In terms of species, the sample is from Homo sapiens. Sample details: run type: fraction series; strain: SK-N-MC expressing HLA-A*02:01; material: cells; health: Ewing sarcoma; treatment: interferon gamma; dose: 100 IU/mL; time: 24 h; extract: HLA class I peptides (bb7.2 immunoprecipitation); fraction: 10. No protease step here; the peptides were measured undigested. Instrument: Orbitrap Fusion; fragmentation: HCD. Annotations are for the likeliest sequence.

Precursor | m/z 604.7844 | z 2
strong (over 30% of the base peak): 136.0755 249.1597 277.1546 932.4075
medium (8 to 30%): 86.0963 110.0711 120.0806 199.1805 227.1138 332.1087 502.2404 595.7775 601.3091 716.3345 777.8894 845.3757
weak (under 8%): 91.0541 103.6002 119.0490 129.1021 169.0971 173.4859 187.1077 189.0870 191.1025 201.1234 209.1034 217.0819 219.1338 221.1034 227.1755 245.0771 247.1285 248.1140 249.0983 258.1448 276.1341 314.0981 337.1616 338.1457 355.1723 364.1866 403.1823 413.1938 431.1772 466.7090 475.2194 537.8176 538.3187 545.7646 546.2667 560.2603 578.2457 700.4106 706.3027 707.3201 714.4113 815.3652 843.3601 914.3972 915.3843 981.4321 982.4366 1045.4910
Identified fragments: immonium L/I at 86.0963, immonium H at 110.0711, immonium F at 120.0806, immonium Y at 136.0755, internal SE-CO at 189.0870, internal LS at 201.1234, y2-H2O at 209.1034, internal SE at 217.0819, y2 at 227.1138, internal ED at 245.0771, a2 at 249.1597, internal FQ at 276.1341, b2 at 277.1546, internal SED-H2O at 314.0981, internal SED at 332.1087, y3-H2O at 337.1616, y3-NH3 at 338.1457, y3 at 355.1723, b3 at 364.1866, internal FQH at 413.1938, internal SEDV at 431.1772, y8 2+ at 466.7090, b4-H2O at 475.2194, y4 at 502.2404, b9 2+ at 560.2603, p-H2O 2+ at 595.7775, y5 at 601.3091, b6 at 707.3201, y6 at 716.3345, y7 at 845.3757, y8-H2O at 914.3972, y8-NH3 at 915.3843, y8 at 932.4075, y9 at 1045.4910
First choice: YLSEDVFQHA
Reliability: secure, 99%
Modifications: none
Elemental formula: C55H77N13O18
Monoisotopic mass: 1207.5510 Da
Intensity explained: 83%
Backbone bonds with an ion: 9 of 9
From protein: Leucyl-cystinyl aminopeptidase (LNPEP, Q9UIQ6)
Organism: Homo sapiens
Precursor neutral mass: 1207.554 Da